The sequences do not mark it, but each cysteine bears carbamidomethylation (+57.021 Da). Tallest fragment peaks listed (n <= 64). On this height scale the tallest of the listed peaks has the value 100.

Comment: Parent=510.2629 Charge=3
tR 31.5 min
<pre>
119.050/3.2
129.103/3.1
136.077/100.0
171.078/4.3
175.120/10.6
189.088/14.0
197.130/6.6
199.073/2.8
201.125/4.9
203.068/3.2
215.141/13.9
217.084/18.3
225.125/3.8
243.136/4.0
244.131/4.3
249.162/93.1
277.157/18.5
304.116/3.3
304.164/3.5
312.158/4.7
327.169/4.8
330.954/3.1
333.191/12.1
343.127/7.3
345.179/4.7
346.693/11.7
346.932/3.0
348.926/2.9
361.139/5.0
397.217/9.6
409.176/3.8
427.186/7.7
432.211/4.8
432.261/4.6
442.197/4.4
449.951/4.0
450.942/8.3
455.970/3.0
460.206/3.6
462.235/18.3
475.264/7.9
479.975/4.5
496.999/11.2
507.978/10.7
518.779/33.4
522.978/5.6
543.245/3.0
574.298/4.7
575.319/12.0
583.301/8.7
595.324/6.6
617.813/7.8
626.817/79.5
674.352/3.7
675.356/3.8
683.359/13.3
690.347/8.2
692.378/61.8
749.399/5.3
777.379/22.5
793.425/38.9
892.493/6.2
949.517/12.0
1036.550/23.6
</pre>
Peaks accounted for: 175.120 [y1] | 304.164 [y2] | 432.261 [y3] | 595.324 [y4] | 692.378 [y5] | 346.693 [y5(2+)] | 793.425 [y6] | 397.217 [y6(2+)] | 892.493 [y7] | 949.517 [y8] | 475.264 [y8(2+)] | 1036.550 [y9] | 518.779 [y9(2+)] | 583.301 [y10(2+)] | 626.817 [y11(2+)] | 683.359 [y12(2+)] | 277.157 [b2] | 675.356 [y5-17] | 574.298 [y10-18(2+)] | 617.813 [y11-18(2+)] | 674.352 [y12-18(2+)] | 249.162 [a2] | 189.088 [SE-28 internal] | 199.073 [SE-18 internal] | 201.125 [LS internal] | 217.084 [SE internal] | 244.131 [SGV internal] | 304.116 [SES internal] | 345.179 [SGVT internal] | 361.139 [SESG internal] | 136.077 [immonium Y]
Best match: YLSESGVTPYKER [almost certain]
Modifications: none; Chemical formula: C68H105N17O23; Monoisotopic mass: 1527.7569 Da; Error: +6.5 ppm; Intensity explained: 74%; Bond coverage: 12 of 12; Taxon: Homo sapiens; Residues the ladder does not order: none

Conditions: The specimen is from Homo sapiens. Protein cleavage by trypsin. Fragmentation by HCD.